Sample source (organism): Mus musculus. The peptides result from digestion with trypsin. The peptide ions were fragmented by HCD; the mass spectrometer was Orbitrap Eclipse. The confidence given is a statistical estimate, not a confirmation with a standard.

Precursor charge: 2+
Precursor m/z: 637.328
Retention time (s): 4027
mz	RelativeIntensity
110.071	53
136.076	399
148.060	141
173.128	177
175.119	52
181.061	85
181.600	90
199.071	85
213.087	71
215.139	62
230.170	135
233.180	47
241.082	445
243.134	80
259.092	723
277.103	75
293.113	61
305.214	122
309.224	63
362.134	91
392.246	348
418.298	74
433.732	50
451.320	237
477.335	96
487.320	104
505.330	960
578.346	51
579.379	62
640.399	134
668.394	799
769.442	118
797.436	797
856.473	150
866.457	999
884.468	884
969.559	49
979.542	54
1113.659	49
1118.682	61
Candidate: (tmtpro)-SLYESIEE
How sure: firm, 99%
Share of listed intensity explained: 78%; Protein: Long-chain-fatty-acid--CoA ligase 5 (Acsl5, Q8JZR0); Species: Mus musculus; Neutral mass: 1272.641 Da; Order not fixed by the main ion series: none
What each peak is: b(5)-H2O (866.457), b(2) (505.330), b(5) (884.468), b(3) (668.394), b(4) (797.436), y(2)-H2O (259.092), immonium Y (136.076), b(1) (392.246), a(5) (856.473), y(1) (148.060), a(3) (640.399), whole tag (305.214), a(4) (769.442), b(2)-H2O (487.320), a(2) (477.335), internal IE (243.134), y(2) (277.103), internal IE-CO (215.139), internal YE (293.113), b(6)-H2O (979.542)